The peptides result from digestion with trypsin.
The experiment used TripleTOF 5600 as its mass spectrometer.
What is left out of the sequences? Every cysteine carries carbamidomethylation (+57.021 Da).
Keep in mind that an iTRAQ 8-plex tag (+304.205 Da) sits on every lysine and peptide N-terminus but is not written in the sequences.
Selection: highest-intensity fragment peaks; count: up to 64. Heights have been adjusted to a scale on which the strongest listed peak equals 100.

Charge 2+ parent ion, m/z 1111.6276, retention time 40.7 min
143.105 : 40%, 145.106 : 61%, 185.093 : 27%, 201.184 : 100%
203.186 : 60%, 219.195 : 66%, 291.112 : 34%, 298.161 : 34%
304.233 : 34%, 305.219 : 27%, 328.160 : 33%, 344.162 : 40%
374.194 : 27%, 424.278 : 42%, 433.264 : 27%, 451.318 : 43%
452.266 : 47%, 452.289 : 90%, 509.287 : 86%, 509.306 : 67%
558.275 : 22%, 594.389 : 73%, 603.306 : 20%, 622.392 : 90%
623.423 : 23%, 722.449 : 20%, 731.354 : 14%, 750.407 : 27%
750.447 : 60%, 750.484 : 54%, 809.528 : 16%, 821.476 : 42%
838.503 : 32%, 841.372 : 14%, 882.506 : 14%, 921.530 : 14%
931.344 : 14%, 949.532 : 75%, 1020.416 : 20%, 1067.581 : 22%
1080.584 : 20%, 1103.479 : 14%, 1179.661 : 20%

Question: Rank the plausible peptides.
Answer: FGIQAQMVTTDFQK (prob. 99%)

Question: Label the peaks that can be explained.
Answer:
452.289 b1
622.392 b3
949.532 b6
594.389 a3
509.306 b2
750.447 b4
451.318 y1
821.476 b5
424.278 a1
328.160 int. QAQ
722.449 a4
1080.584 b7
1179.661 b8

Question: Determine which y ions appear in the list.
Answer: y1.

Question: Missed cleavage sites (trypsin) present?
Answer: No site was missed.

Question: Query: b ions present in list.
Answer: b1, b2, b3, b4, b5, b6, b7 and b8.